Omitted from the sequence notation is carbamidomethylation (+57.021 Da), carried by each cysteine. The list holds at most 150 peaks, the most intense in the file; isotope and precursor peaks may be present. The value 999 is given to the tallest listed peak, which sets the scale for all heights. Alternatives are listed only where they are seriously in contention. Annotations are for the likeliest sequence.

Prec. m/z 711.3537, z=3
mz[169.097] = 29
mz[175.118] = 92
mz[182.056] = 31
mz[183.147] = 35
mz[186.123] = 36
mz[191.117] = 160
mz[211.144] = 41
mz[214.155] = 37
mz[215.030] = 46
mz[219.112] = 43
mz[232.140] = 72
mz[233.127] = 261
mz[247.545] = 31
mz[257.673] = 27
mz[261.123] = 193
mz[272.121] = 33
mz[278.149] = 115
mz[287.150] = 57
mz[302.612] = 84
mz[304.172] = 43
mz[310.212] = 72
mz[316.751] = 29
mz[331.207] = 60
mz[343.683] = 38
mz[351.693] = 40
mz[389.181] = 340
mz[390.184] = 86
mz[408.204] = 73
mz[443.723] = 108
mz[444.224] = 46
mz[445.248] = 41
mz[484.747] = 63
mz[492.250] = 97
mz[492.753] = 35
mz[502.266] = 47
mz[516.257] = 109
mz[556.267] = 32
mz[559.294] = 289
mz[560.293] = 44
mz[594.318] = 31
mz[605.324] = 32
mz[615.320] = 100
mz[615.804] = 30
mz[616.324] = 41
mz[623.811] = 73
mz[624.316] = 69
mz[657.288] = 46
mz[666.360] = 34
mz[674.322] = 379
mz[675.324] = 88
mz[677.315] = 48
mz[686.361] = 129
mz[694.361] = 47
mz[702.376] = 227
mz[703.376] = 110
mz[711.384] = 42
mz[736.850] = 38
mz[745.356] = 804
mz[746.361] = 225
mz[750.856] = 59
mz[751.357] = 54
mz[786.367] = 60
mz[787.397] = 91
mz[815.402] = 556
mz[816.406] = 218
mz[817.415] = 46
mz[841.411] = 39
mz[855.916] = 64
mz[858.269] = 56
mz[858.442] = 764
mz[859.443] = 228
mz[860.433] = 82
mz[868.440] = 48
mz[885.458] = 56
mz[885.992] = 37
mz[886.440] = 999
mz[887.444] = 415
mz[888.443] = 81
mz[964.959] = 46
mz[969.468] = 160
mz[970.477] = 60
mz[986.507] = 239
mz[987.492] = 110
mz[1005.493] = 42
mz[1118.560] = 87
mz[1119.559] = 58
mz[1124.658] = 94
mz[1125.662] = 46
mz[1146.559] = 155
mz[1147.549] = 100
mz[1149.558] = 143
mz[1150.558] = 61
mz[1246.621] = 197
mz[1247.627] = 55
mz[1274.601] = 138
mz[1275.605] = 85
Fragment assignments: 175.118 y1+ +R | 232.140 y2+ +G | 331.207 y3+ +V | 445.248 y4+ +N | 559.294 y5+ +N | 674.322 y6+ +D | 745.356 y7+ +A | 858.442 y8+ +L | 986.507 y9+ +Q | 1149.558 y10+ +Y | 1246.621 y11+ +P | 623.811 y11++ | 304.172 b2+ +FR | 516.257 b4+ +PD | 615.320 b5+ +V | 686.361 b6+ +A | 343.683 b6++ | 815.402 b7+ +E | 408.204 b7++ | 886.440 b8+ +A | 443.723 b8++ | 492.250 b9++ +P | 1146.559 b10+ +Y | 1274.601 b11+ +Q | 694.361 b12++ +L | 657.288 y6-NH3+ | 841.411 y8-NH3+ | 969.468 y9-NH3+ | 484.747 y9-H2O++ | 750.856 y14-NH3++ | 287.150 b2-NH3+ | 868.440 b8-H2O+ | 1118.560 a10+ | 169.097 int(AP) | 233.127 int(PY-CO) | 261.123 int(PY) | 389.181 int(PYQ) | 502.266 int(PYQL) | 390.184 int(PYQ) isotope | 444.224 b8++ isotope | 492.753 b9++ isotope | 560.293 y5+ isotope | 616.324 b5+ isotope | 624.316 y11++ isotope | 675.324 y6+ isotope | 746.361 y7+ isotope | 751.357 y14-NH3++ isotope | 816.406 b7+ isotope | 817.415 b7+ 2nd isotope | 859.443 y8+ isotope | 887.444 b8+ isotope | 888.443 b8+ 2nd isotope | 970.477 y9-NH3+ isotope | 1119.559 a10+ isotope | 1150.558 y10+ isotope | 1247.627 y11+ isotope | 1275.605 b11+ isotope
Match: FRPDVAEAPYQLADNNVGR, probability 99%
PTMs: none | Formula: C93H142N28O30 | Theoretical neutral mass: 2131.0447 Da | Explained intensity: 79% | Bond coverage: 16 of 18 | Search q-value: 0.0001 | Protein's organism: Aspergillus brasiliensis | Measured neutral mass: 2131.039 Da

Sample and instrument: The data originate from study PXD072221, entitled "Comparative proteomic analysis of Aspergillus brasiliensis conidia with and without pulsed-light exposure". Taxon: Aspergillus brasiliensis CBS 101740. Experimental condition: strain: CBS 101740; material: conidia; treatment: untreated control; dose: 0 J/cm2. The sample was digested using trypsin. Run on Q Exactive HF.